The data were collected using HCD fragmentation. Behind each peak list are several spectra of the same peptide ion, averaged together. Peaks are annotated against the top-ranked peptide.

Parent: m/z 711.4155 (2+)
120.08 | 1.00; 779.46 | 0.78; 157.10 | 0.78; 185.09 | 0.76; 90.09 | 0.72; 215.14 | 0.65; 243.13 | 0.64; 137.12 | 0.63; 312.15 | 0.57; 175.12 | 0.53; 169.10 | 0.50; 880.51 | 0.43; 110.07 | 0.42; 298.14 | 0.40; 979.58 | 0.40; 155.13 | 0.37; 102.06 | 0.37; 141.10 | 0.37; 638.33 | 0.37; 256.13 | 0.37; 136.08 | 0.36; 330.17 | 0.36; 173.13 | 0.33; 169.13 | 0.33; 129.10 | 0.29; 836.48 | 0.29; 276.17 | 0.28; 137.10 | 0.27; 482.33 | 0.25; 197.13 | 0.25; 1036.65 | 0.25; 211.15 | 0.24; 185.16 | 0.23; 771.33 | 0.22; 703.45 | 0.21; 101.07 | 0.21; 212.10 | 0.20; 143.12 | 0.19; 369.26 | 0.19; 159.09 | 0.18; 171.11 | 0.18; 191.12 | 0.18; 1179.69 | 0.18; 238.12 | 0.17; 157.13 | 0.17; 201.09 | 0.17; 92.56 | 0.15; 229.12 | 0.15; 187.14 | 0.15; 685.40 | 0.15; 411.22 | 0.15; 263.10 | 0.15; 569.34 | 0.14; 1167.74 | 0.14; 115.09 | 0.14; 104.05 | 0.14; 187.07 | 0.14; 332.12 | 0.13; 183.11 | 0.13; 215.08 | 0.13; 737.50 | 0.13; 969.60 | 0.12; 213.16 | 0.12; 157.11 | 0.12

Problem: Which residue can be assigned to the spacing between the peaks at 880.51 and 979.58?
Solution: A residue mass of 99.07, that of valine (V), matches the observed gap of 99.07.

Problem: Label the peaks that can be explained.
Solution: 779.46: y7+, 215.14: a2+, 243.13: b2+, 312.15: b3-H2O+, 880.51: y8+, 298.14: int PAE, 979.58: y9+, 102.06: E immonium, 330.17: b3+, 482.33: y4+, 1179.69: y11+, 411.22: int PAEL

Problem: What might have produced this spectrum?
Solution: IESLVTPAELALR[Label:13C(6)15N(4)] (almost certain, 99%)

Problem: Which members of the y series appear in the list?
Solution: y4, y7, y8, y9 and y11.